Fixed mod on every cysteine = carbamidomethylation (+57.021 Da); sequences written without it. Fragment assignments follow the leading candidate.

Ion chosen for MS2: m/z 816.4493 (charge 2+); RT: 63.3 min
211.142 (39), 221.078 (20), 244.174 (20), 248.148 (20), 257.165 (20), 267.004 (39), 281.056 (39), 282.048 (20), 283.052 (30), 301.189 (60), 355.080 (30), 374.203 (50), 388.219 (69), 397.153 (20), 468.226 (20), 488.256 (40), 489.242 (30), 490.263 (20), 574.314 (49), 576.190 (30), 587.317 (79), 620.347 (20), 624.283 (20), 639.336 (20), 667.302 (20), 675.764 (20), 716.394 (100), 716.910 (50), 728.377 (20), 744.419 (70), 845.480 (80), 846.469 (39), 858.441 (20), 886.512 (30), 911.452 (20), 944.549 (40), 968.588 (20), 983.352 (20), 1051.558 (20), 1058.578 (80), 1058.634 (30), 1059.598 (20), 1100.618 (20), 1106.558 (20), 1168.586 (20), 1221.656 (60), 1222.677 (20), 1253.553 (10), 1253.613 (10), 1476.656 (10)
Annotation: y3 +PGK 301.189, y4 +S 388.219, y8 744.419, y9 +T 845.480, y10 +V 944.549, y12 +YN 1221.656, y14^2 +PL 716.394, b5 574.314, b10 1058.578, internal LYNV 490.263, internal PLYNV 587.317
Best match: SIPLYNVTGISVSPGK (99%)
Molecular formula: C74H122N18O23 | Precursor mass error: -5.5 ppm | Explained intensity: 42% | Source protein: Myosin 1D (myo1d, A0A8C7UGC8) | Species: Oncorhynchus mykiss | Residues the ladder does not order: S1-I2, P3-L4, G9-I10, S11-V12, P14-K16

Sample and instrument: Derived from Oncorhynchus mykiss. Recorded for this sample: material: posterior intestinal mucosa; treatment: mock exposure (sterile tryptic soya broth); time: 3 days post exposure; extract: FASP tryptic digest. Protease for the digest: trypsin. MS used: TripleTOF 5600.